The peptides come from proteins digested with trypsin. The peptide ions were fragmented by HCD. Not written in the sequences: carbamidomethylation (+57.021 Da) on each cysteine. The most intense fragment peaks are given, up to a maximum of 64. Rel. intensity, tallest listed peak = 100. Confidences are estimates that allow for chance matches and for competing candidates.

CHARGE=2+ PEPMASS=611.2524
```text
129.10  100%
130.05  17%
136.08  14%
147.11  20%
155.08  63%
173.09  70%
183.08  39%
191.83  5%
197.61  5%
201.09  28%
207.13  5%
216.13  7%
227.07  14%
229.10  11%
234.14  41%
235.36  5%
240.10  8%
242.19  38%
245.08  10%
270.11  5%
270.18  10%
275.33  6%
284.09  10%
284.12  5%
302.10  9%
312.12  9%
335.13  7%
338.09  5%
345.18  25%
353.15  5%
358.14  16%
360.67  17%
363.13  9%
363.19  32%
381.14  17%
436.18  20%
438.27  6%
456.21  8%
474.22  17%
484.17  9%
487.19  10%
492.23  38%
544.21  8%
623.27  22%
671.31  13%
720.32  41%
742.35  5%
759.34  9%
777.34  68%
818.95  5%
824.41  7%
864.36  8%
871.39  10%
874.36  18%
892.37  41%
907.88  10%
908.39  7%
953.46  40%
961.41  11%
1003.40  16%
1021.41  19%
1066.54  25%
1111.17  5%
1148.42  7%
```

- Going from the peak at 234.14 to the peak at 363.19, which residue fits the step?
  Subtraction gives 129.05, which matches the residue mass of glutamate (E) (129.04).

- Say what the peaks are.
  147.11 = y1, 234.14 = y2, 363.19 = y3, 492.23 = y4, 623.27 = y5, 720.32 = y6, 360.67 = y6^2+, 777.34 = y7, 892.37 = y8, 1021.41 = y9, 201.09 = b2, 129.10 = y1-H2O, 216.13 = y2-H2O, 345.18 = y3-H2O, 474.22 = y4-H2O, 759.34 = y7-H2O, 874.36 = y8-H2O, 1003.40 = y9-H2O, 183.08 = b2-H2O, 312.12 = b3-H2O, 484.17 = b5-H2O, 173.09 = a2, 155.08 = internal-GP, 227.07 = internal-ED-H2O, 229.10 = internal-PM, 245.08 = internal-ED, 270.11 = internal-DGP, 284.09 = internal-EDG-H2O, 302.10 = internal-EDG, 358.14 = internal-PME, 487.19 = internal-PMEE

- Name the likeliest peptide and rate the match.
  EAEDGPMEESK, very high, 99%

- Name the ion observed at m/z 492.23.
  At m/z 492.23 the ion is y4, which denotes the last 4 residues (EESK), charge 1+.

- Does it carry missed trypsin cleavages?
  No.

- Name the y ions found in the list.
  y1, y2, y3, y4, y5, y6, y7, y8 and y9.

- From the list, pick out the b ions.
  b2.